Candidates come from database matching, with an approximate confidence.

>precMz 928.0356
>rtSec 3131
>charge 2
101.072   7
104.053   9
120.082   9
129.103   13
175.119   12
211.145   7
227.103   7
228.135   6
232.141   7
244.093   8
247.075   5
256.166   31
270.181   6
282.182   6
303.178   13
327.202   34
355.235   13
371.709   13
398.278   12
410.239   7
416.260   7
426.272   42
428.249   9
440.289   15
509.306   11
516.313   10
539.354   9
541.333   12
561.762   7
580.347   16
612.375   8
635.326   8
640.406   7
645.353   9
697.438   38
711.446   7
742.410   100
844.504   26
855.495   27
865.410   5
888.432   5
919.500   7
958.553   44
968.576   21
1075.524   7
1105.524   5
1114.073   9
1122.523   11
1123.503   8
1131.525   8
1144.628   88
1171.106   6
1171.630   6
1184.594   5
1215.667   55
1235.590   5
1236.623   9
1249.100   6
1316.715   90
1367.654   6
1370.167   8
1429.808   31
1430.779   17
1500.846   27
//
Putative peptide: GVVVAITAWNFPLALAGR (near certain, 99%)
Modified residues: none
Molecular formula: C88H139N23O21
Bond coverage: 13 of 17
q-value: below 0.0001
Source protein: Lactaldehyde dehydrogenase (Celly_0411, F0RIC0)
Precursor neutral mass: 1854.057 Da
Stretches of unproven order: G1-V3, P12-A14
Annotated peaks: y14-NH3²⁺ 742.410, y12 1316.715, y10 1144.628, y11 1215.667, y9 958.553, b5 426.272, y7 697.438, b3 256.166, y13 1429.808, y14 1500.846, y8 844.504, b4 355.235, a2 129.103, y3 303.178, y1 175.119, a5 398.278, Imm-F 120.082, b6 539.354, b7 640.406, internal-PL 211.145, y2 232.141, b8 711.446, y4 416.260, internal-PLA 282.182, internal-VVA 270.181
Looks chimeric with: MDFKLTEEQLMIQQAARDFAQNELLPEVIER, charge 4, m/z 927.22; its peaks: b2 247.075, y4 516.313, b5 635.326, y7 855.495, b7 865.410, y8 968.576, b9 1122.523

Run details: Organisms in this study: Cellulophaga lytica and Pseudosulfitobacter pseudonitzschiae. Recorded for this sample: material: cells from agar colonies; medium: RMAR agar (1.2% agar). Peptides were generated by digestion with trypsin. Note that the data were acquired on Orbitrap Exploris 480 with HCD fragmentation.